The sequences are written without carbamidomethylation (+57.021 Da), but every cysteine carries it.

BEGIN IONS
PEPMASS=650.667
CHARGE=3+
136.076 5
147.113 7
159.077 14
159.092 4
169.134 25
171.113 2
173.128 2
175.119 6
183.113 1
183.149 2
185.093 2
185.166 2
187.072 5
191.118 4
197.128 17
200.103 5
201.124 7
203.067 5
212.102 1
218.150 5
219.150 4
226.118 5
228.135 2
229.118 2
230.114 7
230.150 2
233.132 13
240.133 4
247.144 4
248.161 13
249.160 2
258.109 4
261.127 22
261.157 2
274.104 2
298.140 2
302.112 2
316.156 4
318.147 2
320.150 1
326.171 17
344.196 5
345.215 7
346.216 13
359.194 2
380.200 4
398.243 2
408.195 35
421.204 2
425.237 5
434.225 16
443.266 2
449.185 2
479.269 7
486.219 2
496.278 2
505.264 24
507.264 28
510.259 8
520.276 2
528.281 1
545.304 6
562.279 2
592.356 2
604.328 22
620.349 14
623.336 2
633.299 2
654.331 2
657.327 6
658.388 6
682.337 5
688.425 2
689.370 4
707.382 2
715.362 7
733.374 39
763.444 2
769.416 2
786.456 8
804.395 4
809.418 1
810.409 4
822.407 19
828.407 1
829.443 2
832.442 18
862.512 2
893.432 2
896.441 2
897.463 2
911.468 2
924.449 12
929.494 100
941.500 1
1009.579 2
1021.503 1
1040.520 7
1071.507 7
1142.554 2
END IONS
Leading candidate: M[Oxidation]LFVLSDAQPVEVAGETK
Conf.: near certain, 99%
Modifications: oxidation on M1
Formula: C86H140N20O29S
Share of listed intensity explained: 72%
Cleavages seen: 14 of 17
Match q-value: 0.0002
Protein match: Cupin type-2 domain-containing protein (BJF96_g7745, A0A2J8BW10)
Residues: 155-172
Observed mass: 1948.979 Da
Order taken from the database: M1-L2, A8-Q9, G15-E16
Assignments:
y1: 147.113
internal DA-CO: 159.077
internal VA: 171.113
internal LS-CO: 173.128
internal LS-H2O: 183.113
internal DA: 187.072
b2-CH4SO: 197.128
internal AQ: 200.103
internal LS: 201.124
internal SD: 203.067
internal FV-CO: 219.150
internal QP: 226.118
internal VAG: 228.135
internal VE: 229.118
y2-H2O: 230.150
a2: 233.132
internal FV: 247.144
y2: 248.161
internal AGE: 258.109
b2: 261.127
internal SDA: 274.104
internal PVE: 326.171
b3-CH4SO: 344.196
y3-H2O: 359.194
a3: 380.200
b3: 408.195
internal PVEV: 425.237
y4: 434.225
b4-CH4SO: 443.266
a4: 479.269
internal PVEVA: 496.278
y5: 505.264
b4: 507.264
y10-H2O++: 520.276
a5: 592.356
y6: 604.328
b5: 620.349
b6-H2O: 689.370
b6: 707.382
y7-H2O: 715.362
y7: 733.374
b7-H2O: 804.395
b7: 822.407
b8-CH4SO: 829.443
y8: 832.442
y9: 929.494
b9: 1021.503
y10-NH3: 1040.520

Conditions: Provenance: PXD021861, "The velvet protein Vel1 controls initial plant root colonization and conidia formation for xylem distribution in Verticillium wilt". Sampled organism(s): Verticillium dahliae JR2. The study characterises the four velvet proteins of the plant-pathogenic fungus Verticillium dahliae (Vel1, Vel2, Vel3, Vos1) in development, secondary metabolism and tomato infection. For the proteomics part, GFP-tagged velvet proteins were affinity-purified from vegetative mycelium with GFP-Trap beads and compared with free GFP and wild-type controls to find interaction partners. Experimental condition: strain: JR2; material: mycelium; medium: potato dextrose medium; time: 72 h growth; extract: GFP-Trap affinity pull-down. Proteolysis: trypsin. MS/MS acquired on Q Exactive HF. The peak lists were processed by MaxQuant, which moves fragments of known charge to their 1+ m/z.